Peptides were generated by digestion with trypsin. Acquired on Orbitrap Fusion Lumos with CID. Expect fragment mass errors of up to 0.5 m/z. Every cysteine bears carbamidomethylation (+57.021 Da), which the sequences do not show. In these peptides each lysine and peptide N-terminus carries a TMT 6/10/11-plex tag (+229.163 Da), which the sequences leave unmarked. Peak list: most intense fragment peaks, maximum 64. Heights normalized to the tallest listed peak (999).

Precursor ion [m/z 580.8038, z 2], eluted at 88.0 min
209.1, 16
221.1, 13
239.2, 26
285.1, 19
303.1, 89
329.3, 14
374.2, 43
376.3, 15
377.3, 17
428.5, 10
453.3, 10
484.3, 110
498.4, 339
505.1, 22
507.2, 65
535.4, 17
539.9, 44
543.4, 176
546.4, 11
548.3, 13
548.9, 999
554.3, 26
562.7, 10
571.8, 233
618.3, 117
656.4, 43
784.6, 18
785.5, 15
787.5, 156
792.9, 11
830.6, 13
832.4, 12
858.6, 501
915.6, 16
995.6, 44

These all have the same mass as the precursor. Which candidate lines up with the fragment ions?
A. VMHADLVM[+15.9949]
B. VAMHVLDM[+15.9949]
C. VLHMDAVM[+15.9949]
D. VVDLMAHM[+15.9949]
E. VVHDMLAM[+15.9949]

Select D (VVDLMAHM[+15.9949]).

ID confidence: very strong
Peak identities:
y2: 303.1
y3: 374.2
y4: 505.1
y5: 618.3
b3: 543.4
b4: 656.4
b5: 787.5
b6: 858.6
b7: 995.6
b7(2+): 498.4
precursor-H2O(2+): 571.8